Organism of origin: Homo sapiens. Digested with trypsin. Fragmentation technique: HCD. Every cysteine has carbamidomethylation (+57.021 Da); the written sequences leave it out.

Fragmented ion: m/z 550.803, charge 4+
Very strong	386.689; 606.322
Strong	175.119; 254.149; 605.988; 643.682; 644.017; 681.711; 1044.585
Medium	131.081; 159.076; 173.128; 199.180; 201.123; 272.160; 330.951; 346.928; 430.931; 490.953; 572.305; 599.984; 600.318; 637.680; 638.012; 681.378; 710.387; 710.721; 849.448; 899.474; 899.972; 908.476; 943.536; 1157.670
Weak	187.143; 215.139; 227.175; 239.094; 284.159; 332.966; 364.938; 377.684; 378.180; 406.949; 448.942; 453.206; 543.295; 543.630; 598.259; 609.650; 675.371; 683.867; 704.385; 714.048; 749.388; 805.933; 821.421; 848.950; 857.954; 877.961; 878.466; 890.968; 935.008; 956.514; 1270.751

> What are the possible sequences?
ASLLTSLMLVKRDYRYDR
Conf.: 99%

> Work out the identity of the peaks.
175.119 y1; 453.206 y3; 386.689 y5++; 543.295 y12+++; 857.954 y13++; 572.305 y13+++; 908.476 y14++; 605.988 y14+++; 643.682 y15+++; 681.378 y16+++; 710.387 y17+++; 159.076 b2; 272.160 b3; 637.680 b16+++; 377.684 y5-H2O++; 378.180 y5-NH3++; 683.867 y10-NH3++; 749.388 y11-NH3++; 848.950 y13-H2O++; 849.448 y13-NH3++; 899.474 y14-H2O++; 899.972 y14-NH3++; 956.514 y15-NH3++; 254.149 b3-H2O; 131.081 a2; 173.128 int SL-CO; 187.143 int LT-CO; 199.180 int LL-CO; 201.123 int SL; 215.139 int LT; 227.175 int LL; 598.259 int DYRY; 543.630 y12+++ isotope; 606.322 y14+++ isotope; 638.012 b16+++ isotope; 644.017 y15+++ isotope; 681.711 y16+++ isotope; 710.721 y17+++ isotope

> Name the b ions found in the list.
b2, b3 and b16.